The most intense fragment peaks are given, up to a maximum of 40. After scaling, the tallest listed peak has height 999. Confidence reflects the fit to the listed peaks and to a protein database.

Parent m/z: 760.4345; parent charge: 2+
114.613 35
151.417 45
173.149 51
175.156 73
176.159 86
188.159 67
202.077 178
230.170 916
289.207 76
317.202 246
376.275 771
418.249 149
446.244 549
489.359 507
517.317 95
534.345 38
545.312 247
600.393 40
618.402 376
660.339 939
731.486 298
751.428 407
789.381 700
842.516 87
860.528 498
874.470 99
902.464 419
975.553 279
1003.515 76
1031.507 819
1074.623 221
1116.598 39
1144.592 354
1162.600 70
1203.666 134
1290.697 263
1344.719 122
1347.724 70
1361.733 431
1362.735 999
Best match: (tmt)-SEVDEIEIK(tmt) 0.99
Elemental formula: C61[13C]8H116N12[15N]2O23
Calculated mass: 1518.8547 Da
Precursor mass error: -0.2 ppm
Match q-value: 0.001
Observed mass: 1518.854 Da
Stretches of unproven order: none
Peak identities:
b4	660.339
intact tag	230.170
b7	1031.507
y1	376.275
b5	789.381
b2	446.244
y2	489.359
y5	860.528
b6	902.464
precursor-H2O++	751.428
y3	618.402
b8	1144.592
y4	731.486
y6	975.553
b3	545.312
b1	317.202
y7	1074.623
a2	418.249
y8	1203.666
a6	874.470
a3	517.317
y5-H2O	842.516
a1	289.207
a7	1003.515
y3-H2O	600.393
a8	1116.598

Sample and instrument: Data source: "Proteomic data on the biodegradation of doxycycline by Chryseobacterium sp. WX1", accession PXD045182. Organism(s): Chryseobacterium sp. P567. Experimental condition: strain: WX1; material: cells; time: 24 h; medium: doxycycline degradation medium. Protein cleavage by trypsin. The instrument in this experiment was Orbitrap Exploris 480; ions were fragmented by HCD.